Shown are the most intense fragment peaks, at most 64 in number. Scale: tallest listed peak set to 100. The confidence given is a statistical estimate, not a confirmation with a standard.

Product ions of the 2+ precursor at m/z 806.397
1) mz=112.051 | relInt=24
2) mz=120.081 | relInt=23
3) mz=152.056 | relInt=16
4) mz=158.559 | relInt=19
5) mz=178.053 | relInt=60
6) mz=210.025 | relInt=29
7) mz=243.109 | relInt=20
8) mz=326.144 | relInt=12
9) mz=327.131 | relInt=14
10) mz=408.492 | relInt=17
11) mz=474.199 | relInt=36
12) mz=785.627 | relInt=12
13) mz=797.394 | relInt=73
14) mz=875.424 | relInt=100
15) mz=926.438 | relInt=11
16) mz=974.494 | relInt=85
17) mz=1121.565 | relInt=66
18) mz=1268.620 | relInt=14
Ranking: {"QNTFFVTNSGVQNR": 0.90}
Modified residues: none
Elemental formula: C69H106N22O23
Bond coverage: 5 of 13
Precursor neutral mass: 1610.779 Da
Peak labels: {"y8": 875.424, "y9": 974.494, "parent-H2O 2+": 797.394, "y10": 1121.565, "b4-NH3": 474.199, "immonium F": 120.081, "b2": 243.109, "b3-NH3": 327.131, "y11": 1268.620, "b3-H2O": 326.144}

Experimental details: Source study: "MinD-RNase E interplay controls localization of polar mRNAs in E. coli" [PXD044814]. The sample originates from Escherichia coli. The protein sample was treated with trypsin for digestion. The data come from Q Exactive Plus. Note that fragments of known charge are reported as if singly charged.